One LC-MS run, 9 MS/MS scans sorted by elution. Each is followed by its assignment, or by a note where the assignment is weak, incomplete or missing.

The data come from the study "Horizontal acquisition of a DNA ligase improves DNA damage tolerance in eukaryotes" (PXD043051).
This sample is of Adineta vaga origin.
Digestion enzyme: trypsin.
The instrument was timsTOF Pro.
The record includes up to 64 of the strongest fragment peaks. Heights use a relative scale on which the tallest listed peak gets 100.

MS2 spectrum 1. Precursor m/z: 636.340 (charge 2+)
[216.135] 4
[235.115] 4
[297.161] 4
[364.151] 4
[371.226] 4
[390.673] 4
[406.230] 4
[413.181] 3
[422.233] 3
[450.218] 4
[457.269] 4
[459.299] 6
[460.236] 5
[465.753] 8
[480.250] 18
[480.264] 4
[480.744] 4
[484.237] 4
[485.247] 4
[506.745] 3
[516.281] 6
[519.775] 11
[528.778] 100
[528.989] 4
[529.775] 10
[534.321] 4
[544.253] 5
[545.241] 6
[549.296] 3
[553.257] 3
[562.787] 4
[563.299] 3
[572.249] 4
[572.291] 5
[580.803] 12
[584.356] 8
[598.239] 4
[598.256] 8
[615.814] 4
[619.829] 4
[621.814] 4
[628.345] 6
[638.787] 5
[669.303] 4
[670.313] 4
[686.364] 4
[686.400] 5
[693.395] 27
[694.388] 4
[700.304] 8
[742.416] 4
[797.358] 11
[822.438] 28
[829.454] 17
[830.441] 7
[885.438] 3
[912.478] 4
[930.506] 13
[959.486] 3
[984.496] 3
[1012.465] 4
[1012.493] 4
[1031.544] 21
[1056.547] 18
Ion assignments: none made
Ranking: no reliable match

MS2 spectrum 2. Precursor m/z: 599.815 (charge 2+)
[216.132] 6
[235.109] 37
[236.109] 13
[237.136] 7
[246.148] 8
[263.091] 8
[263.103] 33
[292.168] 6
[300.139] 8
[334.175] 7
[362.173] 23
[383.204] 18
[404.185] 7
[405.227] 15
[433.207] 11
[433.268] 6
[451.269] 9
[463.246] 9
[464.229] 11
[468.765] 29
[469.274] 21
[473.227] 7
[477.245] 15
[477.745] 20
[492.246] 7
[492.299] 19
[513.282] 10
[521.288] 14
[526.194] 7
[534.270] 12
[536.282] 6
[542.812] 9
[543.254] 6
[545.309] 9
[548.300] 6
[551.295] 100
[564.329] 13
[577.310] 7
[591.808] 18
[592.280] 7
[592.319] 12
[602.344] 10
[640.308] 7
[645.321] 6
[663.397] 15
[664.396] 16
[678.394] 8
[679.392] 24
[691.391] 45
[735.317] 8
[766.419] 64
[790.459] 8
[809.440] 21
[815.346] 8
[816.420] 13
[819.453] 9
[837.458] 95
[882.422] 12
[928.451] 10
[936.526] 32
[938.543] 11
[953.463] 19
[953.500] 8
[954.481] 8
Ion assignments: y2 246.148 | y3 383.204 | y5 551.295 | y6 679.392 | y7 766.419 | y8 837.458 | y9 936.526 | y9^2+ 468.765 | b2 263.103 | b3 362.173 | b4 433.207 | b8 816.420 | b9 953.500 | b9^2+ 477.245 | y5-17 534.270 | y8-18 819.453 | a2 235.109 | a3 334.175 | internal SK 216.132 | internal HV 237.136 | internal PAHV 405.227
Ranking:
- DFVASKPAHVQ | 0.99
PTMs: none | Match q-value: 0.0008

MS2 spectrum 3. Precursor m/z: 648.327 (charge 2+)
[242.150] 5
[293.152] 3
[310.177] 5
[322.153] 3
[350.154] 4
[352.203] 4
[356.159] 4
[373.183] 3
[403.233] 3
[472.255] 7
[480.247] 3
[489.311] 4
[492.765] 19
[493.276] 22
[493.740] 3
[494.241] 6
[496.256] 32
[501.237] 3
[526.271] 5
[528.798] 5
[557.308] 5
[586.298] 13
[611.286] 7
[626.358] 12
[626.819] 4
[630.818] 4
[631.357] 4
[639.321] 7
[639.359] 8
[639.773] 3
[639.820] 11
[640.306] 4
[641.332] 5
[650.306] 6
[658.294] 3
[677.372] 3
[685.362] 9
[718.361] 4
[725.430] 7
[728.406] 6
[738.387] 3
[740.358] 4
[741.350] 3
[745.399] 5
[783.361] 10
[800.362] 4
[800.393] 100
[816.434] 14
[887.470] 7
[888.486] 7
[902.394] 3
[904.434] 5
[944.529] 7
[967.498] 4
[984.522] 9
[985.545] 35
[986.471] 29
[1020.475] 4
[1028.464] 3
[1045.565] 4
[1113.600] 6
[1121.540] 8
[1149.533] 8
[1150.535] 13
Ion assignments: y2 310.177 | y3 496.256 | y4 611.286 | b3 373.183 | b4 472.255 | b5 586.298 | b6 685.362 | b7 800.393 | b8 986.471 | b8^2+ 493.740 | b9 1149.533 | y2-17 293.152 | y9-18 1121.540 | b3-17 356.159 | b7-17 783.361 | p-18^2+ 639.321 | p-17^2+ 639.820
Ranking:
- RSD[+14.0157]VNVDWYK | 0.60
- R[+14.0157]SDVNVDWYK | 0.30
These differ only in where the modification sits.

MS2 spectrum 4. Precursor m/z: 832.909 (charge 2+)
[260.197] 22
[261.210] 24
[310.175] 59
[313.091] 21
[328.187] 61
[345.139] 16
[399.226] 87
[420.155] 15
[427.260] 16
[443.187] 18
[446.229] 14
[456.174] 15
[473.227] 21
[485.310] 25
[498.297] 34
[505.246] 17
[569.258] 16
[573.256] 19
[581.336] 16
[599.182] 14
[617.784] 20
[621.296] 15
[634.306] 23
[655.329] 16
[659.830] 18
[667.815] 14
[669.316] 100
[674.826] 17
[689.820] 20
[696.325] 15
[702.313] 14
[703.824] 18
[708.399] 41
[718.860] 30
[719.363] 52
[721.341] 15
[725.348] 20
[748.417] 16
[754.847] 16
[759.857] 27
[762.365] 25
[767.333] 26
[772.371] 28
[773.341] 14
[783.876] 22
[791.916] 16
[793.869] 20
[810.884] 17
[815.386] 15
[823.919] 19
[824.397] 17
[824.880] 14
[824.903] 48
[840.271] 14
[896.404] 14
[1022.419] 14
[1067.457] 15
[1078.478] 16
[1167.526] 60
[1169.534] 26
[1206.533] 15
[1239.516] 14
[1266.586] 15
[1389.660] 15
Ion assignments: y2 260.197 | y5 485.310 | y12 1167.526 | y13 1266.586 | y14^2+ 669.316 | y15^2+ 718.860 | b3 328.187 | b4 399.226 | b5 498.297 | b3-18 310.175 | b6-18 581.336 | p-18^2+ 823.919 | p-17^2+ 824.397 | y15^2+ 13C 719.363
Ranking:
- EVVAVTGDGTNDGPALK and a sodium ion in place of a proton (+21.982 Da), position not fixed by the fragments | 0.40

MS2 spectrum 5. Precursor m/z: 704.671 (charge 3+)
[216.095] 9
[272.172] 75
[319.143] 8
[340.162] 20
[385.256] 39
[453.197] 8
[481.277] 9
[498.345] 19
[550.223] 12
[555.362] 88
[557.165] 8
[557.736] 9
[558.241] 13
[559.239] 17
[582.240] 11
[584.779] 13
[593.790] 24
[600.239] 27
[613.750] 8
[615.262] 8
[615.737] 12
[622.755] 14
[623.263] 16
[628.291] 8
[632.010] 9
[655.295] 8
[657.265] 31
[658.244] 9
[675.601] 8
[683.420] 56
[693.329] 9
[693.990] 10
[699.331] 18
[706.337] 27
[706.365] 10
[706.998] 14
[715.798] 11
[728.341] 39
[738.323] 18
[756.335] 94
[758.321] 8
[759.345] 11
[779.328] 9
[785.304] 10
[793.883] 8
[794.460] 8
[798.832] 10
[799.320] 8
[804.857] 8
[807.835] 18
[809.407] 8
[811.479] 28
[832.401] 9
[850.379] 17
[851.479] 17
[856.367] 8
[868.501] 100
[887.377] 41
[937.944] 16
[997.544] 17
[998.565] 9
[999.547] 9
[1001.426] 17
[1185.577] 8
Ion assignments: y2 272.172 | y3 385.256 | y4 498.345 | y5 555.362 | y6 683.420 | y7 811.479 | b7 856.367 | b9^2+ 550.223 | b13^2+ 779.328 | b14^2+ 807.835 | y7-17 794.460 | b14-18^2+ 798.832 | b14-17^2+ 799.320
Ranking:
- SFTM[+15.9949]MGK[+57.0215]NESDQQGIIPR | 0.25
- [+57.0215]-SFTMM[+15.9949]GKNESDQQGIIPR | 0.05
These differ only in where the modification sits.

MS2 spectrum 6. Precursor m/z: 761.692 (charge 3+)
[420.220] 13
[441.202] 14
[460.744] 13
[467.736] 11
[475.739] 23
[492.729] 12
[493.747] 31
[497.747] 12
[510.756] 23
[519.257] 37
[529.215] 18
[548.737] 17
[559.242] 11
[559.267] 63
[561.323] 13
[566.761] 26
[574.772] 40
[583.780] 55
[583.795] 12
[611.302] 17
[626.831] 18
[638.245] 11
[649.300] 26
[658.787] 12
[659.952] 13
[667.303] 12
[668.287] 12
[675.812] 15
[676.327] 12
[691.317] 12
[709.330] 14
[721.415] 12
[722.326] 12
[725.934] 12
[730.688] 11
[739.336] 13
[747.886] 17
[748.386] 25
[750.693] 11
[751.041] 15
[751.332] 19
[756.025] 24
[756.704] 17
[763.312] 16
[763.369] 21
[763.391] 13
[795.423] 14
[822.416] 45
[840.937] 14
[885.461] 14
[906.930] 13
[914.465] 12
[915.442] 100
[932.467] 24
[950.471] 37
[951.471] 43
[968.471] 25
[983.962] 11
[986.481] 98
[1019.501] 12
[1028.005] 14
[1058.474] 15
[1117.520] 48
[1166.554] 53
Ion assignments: y5 561.323 | y8 915.442 | y9 986.481 | y9^2+ 493.747 | y10 1117.520 | y10^2+ 559.267 | y12^2+ 667.303 | y16^2+ 906.930 | b6 709.330 | b7 822.416 | b8 950.471 | b8^2+ 475.739 | b9^2+ 519.257 | b10 1166.554 | b10^2+ 583.780 | b11^2+ 649.300 | y9-18 968.471 | y12-17^2+ 658.787 | y13-18^2+ 722.326 | b6-18 691.317 | b8-18 932.467 | b9-18 1019.501 | b10-18^2+ 574.772 | b12-18^2+ 675.812 | p-17^3+ 756.025 | b8 13C 951.471
Ranking:
- DNQIHTLQSEMAQ[-17.0265]QDETIAK | 0.15
- DNQIHTLQSEMAQQ[-17.0265]DETIAK | 0.15
These differ only in where the modification sits.

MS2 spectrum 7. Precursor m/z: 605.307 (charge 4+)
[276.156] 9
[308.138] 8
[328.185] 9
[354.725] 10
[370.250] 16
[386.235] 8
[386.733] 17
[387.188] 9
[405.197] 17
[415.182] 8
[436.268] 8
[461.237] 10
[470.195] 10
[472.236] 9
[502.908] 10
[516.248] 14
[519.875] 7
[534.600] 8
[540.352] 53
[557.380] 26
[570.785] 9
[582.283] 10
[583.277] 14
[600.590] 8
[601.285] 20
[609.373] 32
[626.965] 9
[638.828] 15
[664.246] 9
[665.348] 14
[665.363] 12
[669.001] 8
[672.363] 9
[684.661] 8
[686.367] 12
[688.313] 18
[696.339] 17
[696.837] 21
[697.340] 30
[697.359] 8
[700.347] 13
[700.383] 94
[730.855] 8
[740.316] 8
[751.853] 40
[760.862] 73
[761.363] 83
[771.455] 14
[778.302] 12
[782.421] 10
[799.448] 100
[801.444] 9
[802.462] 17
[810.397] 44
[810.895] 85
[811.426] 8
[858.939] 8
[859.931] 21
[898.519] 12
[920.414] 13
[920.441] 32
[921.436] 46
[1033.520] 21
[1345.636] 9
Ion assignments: y2 276.156 | y3 405.197 | y5 665.348 | y8 920.441 | y9 1033.520 | y11^2+ 638.828 | y12^2+ 696.339 | y13^2+ 760.862 | y14^2+ 810.397 | y15^2+ 859.931 | y16^3+ 626.965 | b3 370.250 | b5 540.352 | b6 700.383 | b7 799.448 | b8 898.519 | y3-18 387.188 | y13-18^2+ 751.853 | b7-17 782.421 | b15-17^2+ 811.426 | a7 771.455 | internal VVE 328.185 | y12^2+ 13C 696.837 | y12^2+ 13C2 697.340 | y13^2+ 13C 761.363 | y14^2+ 13C 810.895
Ranking:
- KLQIGC[+57.0215]VVEDDKIGT[-18.0106]DFLEEK | 0.60
- KLQIGC[+57.0215]VVEDDKIGTD[-18.0106]FLEEK | 0.30
These differ only in where the modification sits.

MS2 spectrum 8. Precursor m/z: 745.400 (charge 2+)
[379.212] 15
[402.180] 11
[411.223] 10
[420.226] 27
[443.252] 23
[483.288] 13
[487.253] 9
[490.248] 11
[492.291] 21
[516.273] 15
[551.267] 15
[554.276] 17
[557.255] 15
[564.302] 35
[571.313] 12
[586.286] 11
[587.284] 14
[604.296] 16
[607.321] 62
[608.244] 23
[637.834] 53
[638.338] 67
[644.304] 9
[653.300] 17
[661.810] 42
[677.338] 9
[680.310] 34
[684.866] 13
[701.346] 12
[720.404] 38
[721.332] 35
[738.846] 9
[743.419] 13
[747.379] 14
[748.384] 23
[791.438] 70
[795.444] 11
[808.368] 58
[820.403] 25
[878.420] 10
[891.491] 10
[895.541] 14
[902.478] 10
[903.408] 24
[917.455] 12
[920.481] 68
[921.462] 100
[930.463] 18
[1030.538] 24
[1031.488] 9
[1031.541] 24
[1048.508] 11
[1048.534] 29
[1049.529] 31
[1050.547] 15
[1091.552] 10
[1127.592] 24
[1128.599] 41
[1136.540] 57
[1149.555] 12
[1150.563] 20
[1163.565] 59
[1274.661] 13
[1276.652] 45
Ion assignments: y4 490.248 | y5 604.296 | y8 917.455 | y9 1030.538 | y10 1127.592 | y10^2+ 564.302 | y11 1274.661 | y11^2+ 637.834 | y5-18 586.286 | y11^2+ 13C 638.338 | y9 13C 1031.541 | y10 13C 1128.599
Ranking:
- TIFPLEALNLDDK at M+1 | 0.85
PTMs: none | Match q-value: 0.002

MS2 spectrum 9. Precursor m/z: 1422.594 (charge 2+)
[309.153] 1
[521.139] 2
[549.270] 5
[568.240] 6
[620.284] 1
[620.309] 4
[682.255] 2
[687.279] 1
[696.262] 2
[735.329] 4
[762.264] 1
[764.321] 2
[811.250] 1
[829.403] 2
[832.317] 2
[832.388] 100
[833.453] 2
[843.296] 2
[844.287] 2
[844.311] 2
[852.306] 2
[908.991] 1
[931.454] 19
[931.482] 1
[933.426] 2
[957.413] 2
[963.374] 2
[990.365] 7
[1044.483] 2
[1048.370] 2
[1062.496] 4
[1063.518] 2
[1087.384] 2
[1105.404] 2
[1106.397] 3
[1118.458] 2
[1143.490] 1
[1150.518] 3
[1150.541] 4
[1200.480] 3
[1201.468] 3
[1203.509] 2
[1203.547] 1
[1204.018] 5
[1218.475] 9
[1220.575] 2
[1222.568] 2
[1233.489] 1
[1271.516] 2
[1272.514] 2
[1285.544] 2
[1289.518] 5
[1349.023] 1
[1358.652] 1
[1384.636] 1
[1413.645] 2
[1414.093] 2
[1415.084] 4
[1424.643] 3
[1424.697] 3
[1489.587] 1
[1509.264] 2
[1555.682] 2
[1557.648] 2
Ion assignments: none made
Ranking: unknown